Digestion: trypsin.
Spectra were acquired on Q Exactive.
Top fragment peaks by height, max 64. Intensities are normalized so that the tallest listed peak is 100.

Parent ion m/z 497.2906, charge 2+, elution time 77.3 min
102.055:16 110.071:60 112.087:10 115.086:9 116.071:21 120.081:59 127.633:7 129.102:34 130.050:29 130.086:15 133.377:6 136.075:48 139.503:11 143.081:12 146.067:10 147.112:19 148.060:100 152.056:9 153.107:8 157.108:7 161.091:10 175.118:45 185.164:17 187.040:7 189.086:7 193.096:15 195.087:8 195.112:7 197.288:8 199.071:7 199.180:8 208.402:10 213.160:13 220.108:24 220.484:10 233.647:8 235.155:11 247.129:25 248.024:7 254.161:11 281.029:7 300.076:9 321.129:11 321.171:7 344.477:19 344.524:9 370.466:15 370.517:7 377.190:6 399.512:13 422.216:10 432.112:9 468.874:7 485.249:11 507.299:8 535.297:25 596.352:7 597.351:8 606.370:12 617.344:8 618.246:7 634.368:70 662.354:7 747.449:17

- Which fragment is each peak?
  E immonium 102.055
H immonium 110.071
y1-H2O 130.050
y1 148.060
y2 247.129
b4 422.216
b5 535.297
a6 606.370
b6-NH3 617.344
b6 634.368
b7 747.449

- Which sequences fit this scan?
  LHNGLVIVE (confidence 0.98)

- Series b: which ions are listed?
  b4, b5, b6 and b7.